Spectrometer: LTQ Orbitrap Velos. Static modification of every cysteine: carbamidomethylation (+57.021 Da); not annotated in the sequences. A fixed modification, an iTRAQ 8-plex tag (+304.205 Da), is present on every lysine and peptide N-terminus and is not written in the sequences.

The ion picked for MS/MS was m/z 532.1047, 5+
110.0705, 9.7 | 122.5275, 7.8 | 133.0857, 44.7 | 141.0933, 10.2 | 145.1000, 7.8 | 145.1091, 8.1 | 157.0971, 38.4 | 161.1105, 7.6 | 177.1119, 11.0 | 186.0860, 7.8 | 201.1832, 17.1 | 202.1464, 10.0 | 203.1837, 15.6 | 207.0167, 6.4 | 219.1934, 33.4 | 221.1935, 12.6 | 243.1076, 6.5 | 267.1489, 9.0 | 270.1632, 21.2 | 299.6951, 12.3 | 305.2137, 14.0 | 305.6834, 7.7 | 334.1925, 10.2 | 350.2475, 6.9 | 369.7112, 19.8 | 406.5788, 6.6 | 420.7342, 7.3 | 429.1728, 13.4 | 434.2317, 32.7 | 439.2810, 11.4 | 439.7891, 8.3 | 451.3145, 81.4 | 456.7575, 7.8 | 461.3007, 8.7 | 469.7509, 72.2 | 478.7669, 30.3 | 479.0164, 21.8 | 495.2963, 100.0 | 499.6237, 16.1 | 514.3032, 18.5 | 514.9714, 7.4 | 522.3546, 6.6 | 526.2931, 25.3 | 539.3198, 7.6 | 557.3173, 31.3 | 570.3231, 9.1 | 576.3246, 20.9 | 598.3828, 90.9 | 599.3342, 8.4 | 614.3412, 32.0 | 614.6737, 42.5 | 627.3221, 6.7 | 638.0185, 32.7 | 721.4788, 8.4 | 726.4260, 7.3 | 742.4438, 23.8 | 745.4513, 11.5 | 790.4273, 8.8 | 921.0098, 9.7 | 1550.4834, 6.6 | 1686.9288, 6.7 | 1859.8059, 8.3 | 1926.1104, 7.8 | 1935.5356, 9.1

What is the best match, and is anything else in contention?
PHAGAEALKGEGNAFFK
P(correct): 0.99

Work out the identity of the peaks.
m/z 110.0705: immonium H
m/z 186.0860: int(NA)
m/z 243.1076: int(GNA)
m/z 270.1632: b2++
m/z 299.6951: y2++
m/z 305.2137: intact tag
m/z 305.6834: b3++
m/z 334.1925: b4++
m/z 369.7112: b5++
m/z 434.2317: b6++
m/z 451.3145: y1+
m/z 469.7509: b7++
m/z 495.2963: b9+++
m/z 514.3032: b10+++
m/z 526.2931: b8++
m/z 539.3198: b2+
m/z 557.3173: b11+++
m/z 576.3246: b12+++
m/z 598.3828: y2+
m/z 614.3412: b13+++
m/z 614.6737: b13+++ iso1
m/z 638.0185: b14+++
m/z 742.4438: b9++
m/z 745.4513: y3+
m/z 921.0098: b13++

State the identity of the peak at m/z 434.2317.
The peak at m/z 434.2317 is assigned to b6++, which represents the first 6 residues (PHAGAE), charge 2+.

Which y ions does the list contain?
y1, y2 and y3.

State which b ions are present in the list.
b2, b3, b4, b5, b6, b7, b8, b9, b10, b11, b12, b13 and b14.

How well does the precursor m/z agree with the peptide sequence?
Using the theoretical m/z of 532.1053, one obtains an error of -1.1 ppm.